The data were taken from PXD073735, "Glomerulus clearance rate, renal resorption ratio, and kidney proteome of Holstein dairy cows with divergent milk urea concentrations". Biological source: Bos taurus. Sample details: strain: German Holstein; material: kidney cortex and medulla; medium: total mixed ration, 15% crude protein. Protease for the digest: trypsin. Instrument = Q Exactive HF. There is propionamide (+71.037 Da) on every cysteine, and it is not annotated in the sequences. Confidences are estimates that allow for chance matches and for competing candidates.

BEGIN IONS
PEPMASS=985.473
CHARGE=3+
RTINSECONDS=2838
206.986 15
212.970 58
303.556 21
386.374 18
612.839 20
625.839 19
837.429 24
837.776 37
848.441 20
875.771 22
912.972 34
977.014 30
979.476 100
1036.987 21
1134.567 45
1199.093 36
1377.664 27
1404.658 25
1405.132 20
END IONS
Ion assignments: y(11)++ at 612.839, y(16)++ at 848.441, y(17)++ at 912.972, y(18)++ at 977.014, y(21)++ at 1134.567, y(22)++ at 1199.093, y(24)+++ at 875.771, y(25)++ at 1377.664, b(19)++ at 1036.987, b(26)++ at 1404.658, precursor-H2O+++ at 979.476
Suggested sequence: EAEDLEGEEKEGATLEGERPLPVEAEK, 0.90
Modifications: none
Molecular formula: C124H200N32O51
Calculated mass: 2953.4040 Da
Matched intensity: 64%
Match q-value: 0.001
Protein: Hepatoma-derived growth factor (HDGF, Q9XSK7)
Organism: Bos taurus